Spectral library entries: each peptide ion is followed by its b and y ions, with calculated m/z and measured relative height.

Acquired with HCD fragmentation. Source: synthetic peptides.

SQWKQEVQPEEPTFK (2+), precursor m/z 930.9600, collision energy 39
147.113 280 y1
216.098 859 b2
294.181 559 y2
395.229 180 y3
402.177 160 b3
492.282 999 y4
530.272 40 b4
621.324 140 y5
658.331 110 b5
750.367 50 y6
787.373 80 b6
847.420 539 y7
886.442 40 b7
1014.500 40 b8
1074.547 70 y9
1203.589 30 y10
1331.648 30 y11

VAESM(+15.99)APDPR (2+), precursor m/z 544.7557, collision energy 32
171.113 170 b2
175.119 40 y1
272.172 999 y2
300.155 30 b3
387.187 20 b4
484.251 80 y4
534.223 20 b5
555.289 80 y5
605.260 30 b6
702.313 40 b7
789.356 130 y7
817.340 30 b8
918.399 120 y8
989.436 60 y9

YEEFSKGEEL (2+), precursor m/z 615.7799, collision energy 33
132.102 228 y1
261.145 35 y2
293.113 999 b2
422.156 193 b3
575.304 403 y5
662.336 508 y6
809.404 386 y7
938.447 631 y8
970.415 53 b8
1067.489 228 y9
1099.458 53 b9

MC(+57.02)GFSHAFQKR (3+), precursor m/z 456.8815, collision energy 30
175.119 150 y1
289.674 10 y4^2
292.078 90 b2
303.214 40 y2
325.193 20 y5^2
349.100 10 b3
360.633 30 b6^2
393.722 200 y6^2
431.272 80 y3
437.238 220 y7^2
510.772 90 y8^2
539.283 779 y9^2
578.341 250 y4
619.298 999 y10^2
649.378 380 y5
786.437 140 y6
873.469 140 y7
1020.537 20 y8

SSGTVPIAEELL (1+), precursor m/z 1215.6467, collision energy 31
245.186 30 y2
333.140 180 b4
432.209 170 b5
503.271 50 y4
529.262 80 b6
574.308 40 y5
642.346 90 b7
713.383 70 b8
784.445 999 y7
842.425 50 b9
971.468 110 b10

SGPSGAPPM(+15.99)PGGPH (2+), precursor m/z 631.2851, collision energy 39
145.061 45 b2
156.077 79 y1
242.114 307 b3
253.130 148 y2
310.151 114 y3
329.146 23 b4
354.660 45 y7^2
367.172 91 y4
386.167 45 b5
403.187 182 y8^2
457.204 57 b6
464.225 999 y5
554.257 11 b7
611.261 57 y6
708.313 136 y7
805.366 477 y8
876.403 23 y9
933.425 34 y10
1020.457 34 y11